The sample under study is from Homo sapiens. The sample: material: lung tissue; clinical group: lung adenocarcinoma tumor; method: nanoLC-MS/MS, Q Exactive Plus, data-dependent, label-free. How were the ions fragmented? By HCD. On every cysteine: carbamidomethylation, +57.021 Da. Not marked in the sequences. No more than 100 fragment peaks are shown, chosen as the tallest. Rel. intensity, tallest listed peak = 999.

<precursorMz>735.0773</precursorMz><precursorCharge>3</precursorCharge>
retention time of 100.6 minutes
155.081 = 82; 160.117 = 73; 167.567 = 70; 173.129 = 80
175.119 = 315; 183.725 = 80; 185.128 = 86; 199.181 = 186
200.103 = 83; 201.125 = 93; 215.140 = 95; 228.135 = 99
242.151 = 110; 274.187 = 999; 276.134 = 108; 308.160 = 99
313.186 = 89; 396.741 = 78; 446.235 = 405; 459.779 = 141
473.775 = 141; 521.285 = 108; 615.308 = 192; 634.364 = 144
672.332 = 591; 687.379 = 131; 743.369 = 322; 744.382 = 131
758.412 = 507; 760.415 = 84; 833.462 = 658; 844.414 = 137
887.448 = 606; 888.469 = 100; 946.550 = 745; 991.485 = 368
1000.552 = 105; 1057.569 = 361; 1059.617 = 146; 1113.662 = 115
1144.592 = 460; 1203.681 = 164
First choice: AQLAHIQALISGIEAQLGDVR [99%]
Share of listed intensity explained: 67% | Source protein: Keratin, type I cytoskeletal 19 (KRT19, P08727)
Interpreted peaks: 175.119: y1; 274.187: y2; 446.235: y4; 687.379: y6; 758.412: y7; 887.448: y8; 1000.552: y9; 1057.569: y10; 1144.592: y11; 200.103: b2; 313.186: b3; 521.285: b5; 634.364: b6; 833.462: b8; 946.550: b9; 473.775: b9++; 1059.617: b10; 1203.681: b12; 173.129: internal-IS-CO; 185.128: internal-LA; 201.125: internal-IS; 242.151: internal-QL